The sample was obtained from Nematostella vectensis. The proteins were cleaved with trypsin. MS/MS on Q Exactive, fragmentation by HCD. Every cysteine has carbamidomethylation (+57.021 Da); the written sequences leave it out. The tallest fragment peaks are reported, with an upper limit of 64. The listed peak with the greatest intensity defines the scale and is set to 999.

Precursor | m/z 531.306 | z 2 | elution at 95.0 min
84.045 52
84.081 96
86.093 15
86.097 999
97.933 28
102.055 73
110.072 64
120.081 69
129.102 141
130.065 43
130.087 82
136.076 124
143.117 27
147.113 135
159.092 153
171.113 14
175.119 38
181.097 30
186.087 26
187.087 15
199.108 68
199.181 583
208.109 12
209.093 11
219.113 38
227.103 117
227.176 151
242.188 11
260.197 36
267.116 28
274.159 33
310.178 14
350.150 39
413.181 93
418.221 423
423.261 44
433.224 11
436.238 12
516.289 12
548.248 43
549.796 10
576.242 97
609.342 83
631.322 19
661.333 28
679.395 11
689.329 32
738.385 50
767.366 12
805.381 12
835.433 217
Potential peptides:
1. LLPEWYIK (prob. 0.99)
Molecular formula: C54H80N10O12 | Monoisotopic mass: 1060.5957 Da | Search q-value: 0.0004 | Protein: Decapping nuclease (NEMVEDRAFT_v1g221590, A7T2Z5) | Location: 133-140 | Protein's organism: Nematostella vectensis | Precursor neutral mass: 1060.597 Da | Residues whose order the peaks leave open: none
Interpreted peaks: 84.045 -> immonium E-H2O, 84.081 -> immonium K-NH3, 86.097 -> immonium L/I, 102.055 -> immonium E, 129.102 -> y1-H2O, 130.087 -> y1-NH3, 136.076 -> immonium Y, 147.113 -> y1, 159.092 -> immonium W, 199.108 -> internal PE-CO, 199.181 -> a2, 209.093 -> internal PE-H2O, 227.103 -> internal PE, 227.176 -> b2, 242.188 -> y2-H2O, 260.197 -> y2, 350.150 -> internal WY, 413.181 -> internal PEW, 418.221 -> y6++, 423.261 -> y3, 576.242 -> internal PEWY, 609.342 -> y4, 689.329 -> internal PEWYI, 738.385 -> y5, 835.433 -> y6